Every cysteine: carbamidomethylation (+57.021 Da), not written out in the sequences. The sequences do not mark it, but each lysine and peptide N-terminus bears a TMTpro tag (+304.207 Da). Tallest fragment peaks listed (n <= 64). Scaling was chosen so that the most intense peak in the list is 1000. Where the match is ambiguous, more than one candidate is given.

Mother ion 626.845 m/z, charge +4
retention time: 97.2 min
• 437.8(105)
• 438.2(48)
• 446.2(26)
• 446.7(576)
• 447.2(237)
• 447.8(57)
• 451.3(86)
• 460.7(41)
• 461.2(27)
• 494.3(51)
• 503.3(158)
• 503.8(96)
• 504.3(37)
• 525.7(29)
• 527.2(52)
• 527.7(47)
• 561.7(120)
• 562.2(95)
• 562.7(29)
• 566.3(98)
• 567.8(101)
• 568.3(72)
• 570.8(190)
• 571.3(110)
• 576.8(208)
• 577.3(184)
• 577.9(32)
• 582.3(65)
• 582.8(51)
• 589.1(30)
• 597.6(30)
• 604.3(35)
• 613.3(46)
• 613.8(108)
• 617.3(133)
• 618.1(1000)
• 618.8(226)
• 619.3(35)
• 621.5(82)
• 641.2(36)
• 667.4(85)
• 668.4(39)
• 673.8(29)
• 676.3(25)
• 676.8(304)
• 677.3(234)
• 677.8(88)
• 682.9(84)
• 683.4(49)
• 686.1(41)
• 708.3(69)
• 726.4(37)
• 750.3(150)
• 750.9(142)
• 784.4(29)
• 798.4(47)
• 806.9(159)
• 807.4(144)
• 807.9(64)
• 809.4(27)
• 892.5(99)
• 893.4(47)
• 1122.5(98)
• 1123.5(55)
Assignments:
- 451.3: y1 +K
- 566.3: y2 +D
- 667.4: y3 +T
- 892.5: y5 +PQ
- 446.7: y5++
- 503.3: y6++ +L
- 576.8: y7++ +F
- 682.9: y9++ +IV
- 726.4: y10++ +S
- 708.3: b4
- 809.4: b5 +T
- 570.8: b8++ +EDS
- 676.8: b10++ +IV
- 750.3: b11++ +F
- 806.9: b12++ +L
- 668.4: y3 13C
- 893.4: y5 13C
Putative peptide: AQGFTEDSIVFLPQTDK
Assignment confidence: 99%
Also possible: -
PTMs: only the fixed ones | Bonds covered: 10 of 16 | Observed mass: 2503.351 Da | Residues the ladder does not order: A1-F4, E6-D7, I9-V10, P13-Q14

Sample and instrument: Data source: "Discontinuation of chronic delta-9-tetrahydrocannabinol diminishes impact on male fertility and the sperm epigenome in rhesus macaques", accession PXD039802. Organism of origin: Macaca mulatta. Sample conditions: run type: fraction series; material: seminal fluid; mixed conditions: pre-THC, moderate THC, heavy THC and post-discontinuation samples plus pooled reference. Protease for the digest: trypsin. Instrument: Orbitrap Fusion. Fragment tolerance: 0.5 m/z.